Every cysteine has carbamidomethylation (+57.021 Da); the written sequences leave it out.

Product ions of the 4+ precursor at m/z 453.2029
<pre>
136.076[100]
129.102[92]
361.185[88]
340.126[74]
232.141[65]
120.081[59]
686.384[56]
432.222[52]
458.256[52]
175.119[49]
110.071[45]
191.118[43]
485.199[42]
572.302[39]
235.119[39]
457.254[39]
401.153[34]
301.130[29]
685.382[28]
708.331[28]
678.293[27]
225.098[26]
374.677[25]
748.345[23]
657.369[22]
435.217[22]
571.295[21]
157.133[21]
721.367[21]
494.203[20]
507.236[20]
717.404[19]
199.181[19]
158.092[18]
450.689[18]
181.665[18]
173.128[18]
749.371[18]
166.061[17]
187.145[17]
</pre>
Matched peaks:
mz,ion
136.076,Imm-Y
361.185,y(3)
232.141,y(2)
432.222,y(4)
175.119,y(1)
110.071,Imm-H
485.199,b(8)-H2O^2
401.153,b(6)^2
301.130,b(2)
494.203,b(8)^2
158.092,y(1)-NH3
450.689,b(7)^2
Best match: YHTDHM[Oxidation]VSIDYAEGR (confidence 0.99)
PTMs: oxidation on M6
Backbone bonds with an ion: 8 of 14
From protein: Branched-chain-amino-acid aminotransferase (ilvE, P9WQ75)
Protein positions: 34-48
Organism: Mycobacterium tuberculosis
Precursor neutral mass: 1808.782 Da
Stretches of unproven order: Y1-H2, T3-M6, I9-Y11

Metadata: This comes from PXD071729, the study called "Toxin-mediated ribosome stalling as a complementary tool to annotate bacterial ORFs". This one is from Mycobacterium tuberculosis H37Rv. The study uses induction of the ribosome-stalling toxin VapC4 in Mycobacterium tuberculosis to find newly synthesized proteins and help annotate open reading frames. A vapC4 expression plasmid was induced (or not) with anhydrotetracycline in a parental strain and a vapBC4 deletion strain, and nascent proteins were labelled and enriched. Protease: trypsin. What were the spectra measured on? Orbitrap Eclipse.